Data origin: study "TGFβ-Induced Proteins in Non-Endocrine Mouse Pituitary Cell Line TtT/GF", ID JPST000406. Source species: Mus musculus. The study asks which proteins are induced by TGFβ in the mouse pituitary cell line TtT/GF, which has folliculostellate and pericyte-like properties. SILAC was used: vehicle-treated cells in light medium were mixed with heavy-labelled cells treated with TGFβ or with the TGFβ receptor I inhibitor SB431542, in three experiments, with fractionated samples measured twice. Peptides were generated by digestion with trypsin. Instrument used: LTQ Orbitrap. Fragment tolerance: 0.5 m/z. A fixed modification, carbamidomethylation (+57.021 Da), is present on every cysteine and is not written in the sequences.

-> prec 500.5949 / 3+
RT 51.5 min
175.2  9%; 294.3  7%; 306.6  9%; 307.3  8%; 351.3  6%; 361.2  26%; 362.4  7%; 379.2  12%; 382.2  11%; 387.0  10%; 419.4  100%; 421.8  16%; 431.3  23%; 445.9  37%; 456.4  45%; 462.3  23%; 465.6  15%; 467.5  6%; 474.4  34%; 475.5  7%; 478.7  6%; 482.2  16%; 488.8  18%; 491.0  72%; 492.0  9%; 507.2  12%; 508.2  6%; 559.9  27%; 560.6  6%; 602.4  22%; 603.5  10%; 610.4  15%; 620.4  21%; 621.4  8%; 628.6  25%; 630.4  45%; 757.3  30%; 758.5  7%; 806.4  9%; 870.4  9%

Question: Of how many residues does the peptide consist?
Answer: Length: 12 residues.

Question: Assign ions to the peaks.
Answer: {"294.3": "y2", "379.2": "b6++", "382.2": "b3", "419.4": "y10+++", "431.3": "y3", "445.9": "y7++", "462.3": "y11+++", "491.0": "b8-H2O++", "559.9": "y9++", "610.4": "b5", "628.6": "y10++", "630.4": "y5", "757.3": "b6", "758.5": "b6 isotope", "870.4": "b7"}

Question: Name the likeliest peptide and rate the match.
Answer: DEHLDFIQAHLR[+6.0201]
Match confidence: 99%

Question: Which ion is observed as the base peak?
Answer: m/z 419.4, ion y10+++, the last 10 residues (HLDFIQAHLR), charge 3+.

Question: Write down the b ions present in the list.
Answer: b3, b5, b6 and b7.

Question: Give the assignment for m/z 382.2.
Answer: Ion b3 is the peak at m/z 382.2: the first 3 residues (DEH), charge 1+.